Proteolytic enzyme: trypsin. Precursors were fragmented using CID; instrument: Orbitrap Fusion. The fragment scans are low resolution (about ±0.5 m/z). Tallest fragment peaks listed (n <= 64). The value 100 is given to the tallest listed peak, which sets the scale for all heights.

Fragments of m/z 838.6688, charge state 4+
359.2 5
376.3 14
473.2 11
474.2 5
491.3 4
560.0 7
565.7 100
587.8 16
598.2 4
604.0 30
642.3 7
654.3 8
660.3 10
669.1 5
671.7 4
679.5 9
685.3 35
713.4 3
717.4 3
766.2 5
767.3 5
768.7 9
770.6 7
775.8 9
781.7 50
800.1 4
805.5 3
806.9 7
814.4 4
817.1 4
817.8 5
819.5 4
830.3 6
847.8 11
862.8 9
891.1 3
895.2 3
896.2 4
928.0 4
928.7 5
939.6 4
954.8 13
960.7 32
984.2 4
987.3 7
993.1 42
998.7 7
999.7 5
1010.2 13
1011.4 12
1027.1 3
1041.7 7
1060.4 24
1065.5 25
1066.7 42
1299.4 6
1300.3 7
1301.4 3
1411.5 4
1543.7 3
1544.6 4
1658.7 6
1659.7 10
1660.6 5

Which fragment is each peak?
y_16+++ (781.7) | y_7 (1066.7) | b_22+++ (993.1) | y_13+++ (685.3) | y_21+++ (960.7) | y_11+++ (604.0) | y_1 (376.3) | y_10++ (847.8) | b_2 (473.2) | y_18+++ or b_19+++ (862.8) | y_3 (654.3) | b_13 (1658.7) | y_4 (767.3) | b_1 (359.2) | y_2 (491.3) | b_12 isotope (1544.6) | y_13++ (1027.1) | b_12 (1543.7)

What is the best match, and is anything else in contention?
[+229.1629]-ENPPVEDSSDEDDK[+229.1629]RNQGNLYDK[+229.1629]
Certainty: confident, 99%

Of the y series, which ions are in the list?
y1, y2, y3, y4, y7, y10, y11, y13, y16 and y21.